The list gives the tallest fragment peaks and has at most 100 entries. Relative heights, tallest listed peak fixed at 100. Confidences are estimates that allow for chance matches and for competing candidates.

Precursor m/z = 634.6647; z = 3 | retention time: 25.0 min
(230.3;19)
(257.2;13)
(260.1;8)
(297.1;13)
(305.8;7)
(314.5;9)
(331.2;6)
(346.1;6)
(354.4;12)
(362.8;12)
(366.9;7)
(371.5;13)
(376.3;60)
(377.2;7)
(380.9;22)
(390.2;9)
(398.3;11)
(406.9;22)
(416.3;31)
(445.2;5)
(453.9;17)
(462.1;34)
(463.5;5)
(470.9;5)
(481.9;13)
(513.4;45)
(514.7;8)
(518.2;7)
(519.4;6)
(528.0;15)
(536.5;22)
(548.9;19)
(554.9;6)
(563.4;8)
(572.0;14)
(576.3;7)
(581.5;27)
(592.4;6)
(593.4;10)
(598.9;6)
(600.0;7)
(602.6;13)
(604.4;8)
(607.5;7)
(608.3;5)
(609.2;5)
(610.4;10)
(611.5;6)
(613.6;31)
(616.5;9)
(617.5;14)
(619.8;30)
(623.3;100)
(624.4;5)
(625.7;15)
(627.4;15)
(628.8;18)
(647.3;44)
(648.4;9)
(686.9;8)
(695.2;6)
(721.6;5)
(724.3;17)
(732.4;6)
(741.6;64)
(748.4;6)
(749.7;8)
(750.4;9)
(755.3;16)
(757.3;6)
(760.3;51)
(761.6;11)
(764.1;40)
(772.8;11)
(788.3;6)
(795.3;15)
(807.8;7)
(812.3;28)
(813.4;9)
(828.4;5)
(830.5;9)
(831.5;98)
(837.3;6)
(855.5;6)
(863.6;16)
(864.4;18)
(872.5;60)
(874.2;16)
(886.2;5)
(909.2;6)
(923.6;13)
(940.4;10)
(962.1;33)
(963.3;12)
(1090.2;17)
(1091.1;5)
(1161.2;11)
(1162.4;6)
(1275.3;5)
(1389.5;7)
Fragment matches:
- 376.3: y1
- 513.4: y2
- 257.2: y2^2
- 627.4: y3
- 741.6: y4
- 371.5: y4^2
- 812.3: y5
- 940.4: y6
- 470.9: y6^2
- 536.5: y7^2
- 572.0: y8^2
- 721.6: y11^2
- 390.2: b1
- 518.2: b3
- 647.3: b4
- 760.3: b5
- 831.5: b6
- 416.3: b6^2
- 481.9: b7^2
- 581.5: b9^2
- 1389.5: b11
- 764.1: b12^2
- 609.2: y3-H2O
- 610.4: y3-NH3
- 724.3: y4-NH3
- 732.4: a5
- 377.2: y1 isotope
- 648.4: b4 isotope
- 813.4: y5 isotope
Sequence: [+229.1629]-C[+57.0215]AGEIAMQANNHK[+229.1629]
Posterior probability: 99%
Modified residues: a TMT 6/10/11-plex tag on the N-terminus, carbamidomethylation on C1 and a TMT 6/10/11-plex tag on K13 | Theoretical neutral mass: 1900.9653 Da | Intensity explained: 42% | Bonds covered: 12 of 12 | Protein: Neuroendocrine convertase 1 (PCSK1, P29120) | Precursor neutral mass: 1900.972 Da | Stretches of unproven order: none

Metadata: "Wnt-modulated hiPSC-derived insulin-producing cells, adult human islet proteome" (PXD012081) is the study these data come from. Sample: Homo sapiens. Experimental condition: run type: fraction series; material: hiPSC-derived pancreatic endocrine cells and adult pancreatic islets (mixed in TMT pool); extract: basic pH reversed-phase peptide fraction. Enzyme used for proteolysis: trypsin. Which instrument and fragmentation? Orbitrap Fusion and CID. Fragment masses are of low resolution, good to about 0.5 m/z.